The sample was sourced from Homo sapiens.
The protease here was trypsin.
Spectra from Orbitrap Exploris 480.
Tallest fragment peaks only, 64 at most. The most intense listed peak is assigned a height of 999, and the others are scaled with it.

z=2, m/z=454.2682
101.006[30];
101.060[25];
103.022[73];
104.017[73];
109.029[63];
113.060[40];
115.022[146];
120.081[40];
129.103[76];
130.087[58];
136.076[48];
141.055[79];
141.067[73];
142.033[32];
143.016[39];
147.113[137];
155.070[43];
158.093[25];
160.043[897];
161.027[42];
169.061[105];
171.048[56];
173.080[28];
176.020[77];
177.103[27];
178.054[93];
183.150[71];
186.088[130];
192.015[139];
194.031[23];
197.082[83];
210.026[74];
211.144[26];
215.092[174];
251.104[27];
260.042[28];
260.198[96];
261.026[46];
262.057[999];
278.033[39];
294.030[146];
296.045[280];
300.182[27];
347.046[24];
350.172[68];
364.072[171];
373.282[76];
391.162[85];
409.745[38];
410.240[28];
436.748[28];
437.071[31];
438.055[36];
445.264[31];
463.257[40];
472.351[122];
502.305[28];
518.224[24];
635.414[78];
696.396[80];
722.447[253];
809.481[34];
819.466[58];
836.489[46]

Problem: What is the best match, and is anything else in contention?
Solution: ANSLYVIK
Probability correct: 0.95
Also possible: none close

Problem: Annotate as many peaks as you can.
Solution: y1 (147.11), y2 (260.20), y5 (635.41), y6 (722.45), y7 (836.49), b2 (186.09), y1-H2O (129.10), y1-NH3 (130.09), y7-NH3 (819.47), y7-H2O 2+ (409.75), y7-NH3 2+ (410.24), b2-NH3 (169.06), a2 (158.09), p-H2O 2+ (445.26), Y immonium (136.08)

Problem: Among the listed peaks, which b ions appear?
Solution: b2.

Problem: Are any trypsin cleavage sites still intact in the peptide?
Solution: No site was missed.